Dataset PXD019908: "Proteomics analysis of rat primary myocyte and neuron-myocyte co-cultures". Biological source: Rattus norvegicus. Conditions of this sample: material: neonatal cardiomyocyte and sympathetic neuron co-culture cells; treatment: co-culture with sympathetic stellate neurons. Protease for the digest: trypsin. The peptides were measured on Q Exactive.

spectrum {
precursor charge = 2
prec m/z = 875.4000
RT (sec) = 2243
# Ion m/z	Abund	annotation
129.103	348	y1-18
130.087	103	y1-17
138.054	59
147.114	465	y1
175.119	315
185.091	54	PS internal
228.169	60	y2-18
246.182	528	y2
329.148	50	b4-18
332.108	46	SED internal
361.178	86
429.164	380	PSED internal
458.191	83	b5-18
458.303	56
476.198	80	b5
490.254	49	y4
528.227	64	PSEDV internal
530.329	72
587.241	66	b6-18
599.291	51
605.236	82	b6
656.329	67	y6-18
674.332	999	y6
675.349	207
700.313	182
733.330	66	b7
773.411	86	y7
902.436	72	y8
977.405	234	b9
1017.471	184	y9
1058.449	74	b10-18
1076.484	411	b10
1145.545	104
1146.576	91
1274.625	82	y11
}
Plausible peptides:
1. TSGTEEKDEVPSEDVK	high, 99%
Modifications: none
Calculated mass: 1748.7952 Da
Error: -5.6 ppm
Explained intensity: 79%
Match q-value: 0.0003
Protein match: Protein O-mannosyl-transferase TMTC3 (Tmtc3, A6IG92)
Neutral mass: 1748.785 Da